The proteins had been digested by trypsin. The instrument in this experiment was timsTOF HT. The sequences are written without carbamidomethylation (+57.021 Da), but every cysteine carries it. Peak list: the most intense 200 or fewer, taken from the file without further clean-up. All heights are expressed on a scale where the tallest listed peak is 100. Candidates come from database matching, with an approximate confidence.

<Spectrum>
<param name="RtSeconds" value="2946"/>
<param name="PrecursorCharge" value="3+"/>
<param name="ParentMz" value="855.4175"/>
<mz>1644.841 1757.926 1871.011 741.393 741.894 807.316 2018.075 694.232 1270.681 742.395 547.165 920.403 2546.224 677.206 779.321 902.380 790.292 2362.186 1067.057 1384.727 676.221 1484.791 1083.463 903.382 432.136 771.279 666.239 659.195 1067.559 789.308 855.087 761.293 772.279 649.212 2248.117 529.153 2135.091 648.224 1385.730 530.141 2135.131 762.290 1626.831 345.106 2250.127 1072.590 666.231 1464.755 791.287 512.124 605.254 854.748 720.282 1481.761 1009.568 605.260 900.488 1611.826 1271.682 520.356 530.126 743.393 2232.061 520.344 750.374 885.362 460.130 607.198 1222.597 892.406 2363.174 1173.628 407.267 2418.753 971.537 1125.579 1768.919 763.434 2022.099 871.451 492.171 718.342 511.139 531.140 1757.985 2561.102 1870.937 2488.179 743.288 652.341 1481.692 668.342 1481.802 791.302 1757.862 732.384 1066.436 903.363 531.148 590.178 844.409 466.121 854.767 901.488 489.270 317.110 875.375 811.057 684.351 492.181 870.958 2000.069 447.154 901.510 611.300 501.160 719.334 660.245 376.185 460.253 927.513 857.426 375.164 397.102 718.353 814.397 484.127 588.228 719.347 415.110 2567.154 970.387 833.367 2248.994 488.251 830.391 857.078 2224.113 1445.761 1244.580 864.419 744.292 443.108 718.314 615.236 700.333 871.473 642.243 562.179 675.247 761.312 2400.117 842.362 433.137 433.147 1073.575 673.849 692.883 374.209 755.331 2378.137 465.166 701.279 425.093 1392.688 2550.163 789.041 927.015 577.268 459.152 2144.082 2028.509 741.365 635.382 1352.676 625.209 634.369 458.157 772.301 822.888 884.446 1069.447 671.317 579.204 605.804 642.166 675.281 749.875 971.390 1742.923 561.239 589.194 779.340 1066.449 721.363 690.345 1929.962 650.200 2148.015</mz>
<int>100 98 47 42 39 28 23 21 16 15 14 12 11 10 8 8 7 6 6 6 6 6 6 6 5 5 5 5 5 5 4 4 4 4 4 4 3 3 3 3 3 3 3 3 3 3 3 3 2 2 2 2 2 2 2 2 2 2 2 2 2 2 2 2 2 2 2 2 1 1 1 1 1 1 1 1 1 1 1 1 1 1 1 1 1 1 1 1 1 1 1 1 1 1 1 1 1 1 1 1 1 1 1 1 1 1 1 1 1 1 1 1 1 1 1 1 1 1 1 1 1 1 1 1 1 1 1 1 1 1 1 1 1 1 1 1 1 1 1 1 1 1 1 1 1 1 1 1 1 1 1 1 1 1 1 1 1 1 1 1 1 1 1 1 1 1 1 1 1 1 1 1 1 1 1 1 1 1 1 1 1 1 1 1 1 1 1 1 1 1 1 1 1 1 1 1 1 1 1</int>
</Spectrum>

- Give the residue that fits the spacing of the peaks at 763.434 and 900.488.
  Observed difference: 137.054. Matching residue: histidine (H). Residue mass: 137.059.

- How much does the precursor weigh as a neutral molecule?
  2563.231 Da, the result of (m/z minus 1.00728) times 3.

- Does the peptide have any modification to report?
  No, nothing to report.

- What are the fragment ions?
  407.27: y(3) +FIK; 520.34: y(4) +I; 635.38: y(5) +D; 763.43: y(6) +Q; 900.49: y(7) +H; 971.54: y(8) +A; 1072.59: y(9) +T; 1173.63: y(10) +T; 1270.68: y(11) +P; 1384.73: y(12) +N; 1481.76: y(13) +P; 741.39: y(13)^2+; 1644.84: y(14) +Y; 1757.93: y(15) +I; 1871.01: y(16) +I; 2018.08: y(17) +F; 1067.06: y(18)^2+ +D; 2248.12: y(19) +D; 2362.19: y(20) +N; 317.11: b(3) +SDN; 432.14: b(4) +D; 547.17: b(5) +D; 694.23: b(6) +F; 807.32: b(7) +I; 920.40: b(8) +I; 1083.46: b(9) +Y; 684.35: y(12)-NH3^2+; 1464.76: y(13)-NH3; 732.38: y(13)-H2O^2+; 1626.83: y(14)-H2O; 870.96: y(15)-NH3^2+; 2000.07: y(17)-H2O; 415.11: b(4)-NH3; 529.15: b(5)-H2O; 530.14: b(5)-NH3; 676.22: b(6)-H2O; 677.21: b(6)-NH3; 789.31: b(7)-H2O; 790.29: b(7)-NH3; 902.38: b(8)-H2O; 1066.44: b(9)-NH3; 892.41: b(16)-H2O^2+; 2400.12: b(21)-H2O; 666.24: a(6); 779.32: a(7); 345.11: int(DND); 374.21: int(IYP); 376.19: int(DFI); 460.13: int(DNDD); 488.25: int(IYPN); 489.27: int(DFII); 492.17: int(NDDF); 433.14: b(4) isotope; 531.14: b(5)-NH3 isotope; 531.15: b(5)-NH3 isotope; 741.89: y(13)^2+ isotope; 742.40: y(13)^2+ 2nd isotope; 791.30: b(7)-NH3 isotope; 901.49: y(7) isotope; 903.38: b(8)-H2O isotope; 1067.56: y(18)^2+ isotope; 1271.68: y(11) isotope; 1385.73: y(12) isotope; 2363.17: y(20) isotope

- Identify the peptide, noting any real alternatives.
  SDNDDFIIYPNPTTAHQDIFIK (confidence 0.99)